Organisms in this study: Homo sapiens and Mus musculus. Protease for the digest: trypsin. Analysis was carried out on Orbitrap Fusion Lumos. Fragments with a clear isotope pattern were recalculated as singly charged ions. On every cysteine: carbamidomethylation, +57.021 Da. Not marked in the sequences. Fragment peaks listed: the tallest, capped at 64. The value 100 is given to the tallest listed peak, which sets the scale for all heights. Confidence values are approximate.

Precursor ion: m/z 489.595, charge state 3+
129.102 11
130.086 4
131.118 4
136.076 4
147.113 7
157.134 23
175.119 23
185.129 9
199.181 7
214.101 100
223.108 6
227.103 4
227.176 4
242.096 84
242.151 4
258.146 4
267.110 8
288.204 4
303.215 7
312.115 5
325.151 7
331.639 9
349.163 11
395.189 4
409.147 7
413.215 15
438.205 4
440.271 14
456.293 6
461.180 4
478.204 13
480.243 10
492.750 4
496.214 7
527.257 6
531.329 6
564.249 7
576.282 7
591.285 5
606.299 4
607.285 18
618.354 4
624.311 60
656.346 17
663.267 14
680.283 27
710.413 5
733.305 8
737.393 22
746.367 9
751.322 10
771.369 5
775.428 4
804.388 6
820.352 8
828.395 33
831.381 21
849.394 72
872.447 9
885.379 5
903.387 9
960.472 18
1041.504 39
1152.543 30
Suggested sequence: ALLQGK(fo)GDSEHKR [probable]
Modifications: formylation on K6 | Bond coverage: 9 of 12 | Taxon: Mus musculus | Neutral mass: 1465.763 Da | Stretches of unproven order: A1-L2, L3-Q4, S9-E10
Explained peaks: 175.119 y1 +R, 303.215 y2 +K, 440.271 y3 +H, 656.346 y5 +SE, 771.369 y6 +D, 828.395 y7 +G, 492.750 y8^2 +K(fo), 1041.504 y9 +G, 185.129 b2 +AL, 1152.543 y10-17, 576.282 y10-18^2, 157.134 a2